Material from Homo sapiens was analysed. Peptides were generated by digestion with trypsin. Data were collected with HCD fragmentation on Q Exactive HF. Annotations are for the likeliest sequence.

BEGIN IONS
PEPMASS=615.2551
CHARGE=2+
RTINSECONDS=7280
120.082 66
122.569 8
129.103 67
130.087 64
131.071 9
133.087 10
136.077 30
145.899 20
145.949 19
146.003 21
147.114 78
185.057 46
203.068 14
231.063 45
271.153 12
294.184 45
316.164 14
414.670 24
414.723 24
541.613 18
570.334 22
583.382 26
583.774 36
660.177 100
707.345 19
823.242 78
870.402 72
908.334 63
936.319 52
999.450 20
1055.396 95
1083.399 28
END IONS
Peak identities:
m/z 120.082: immonium F
m/z 129.103: y1-18
m/z 130.087: y1-17
m/z 136.077: immonium Y
m/z 147.114: y1
m/z 203.068: a2
m/z 231.063: b2
m/z 294.184: y2
m/z 570.334: y4
m/z 660.177: b5
m/z 707.345: y5
m/z 823.242: b6
m/z 870.402: y6
m/z 908.334: a7
m/z 936.319: b7
m/z 999.450: y7
m/z 1083.399: b8
Top candidate: DDEYDYLFK, carrying a sodium ion in place of a proton (+21.982 Da) at an undetermined site
Conf.: 90%
Next best: none in contention
Precursor neutral mass: 1228.496 Da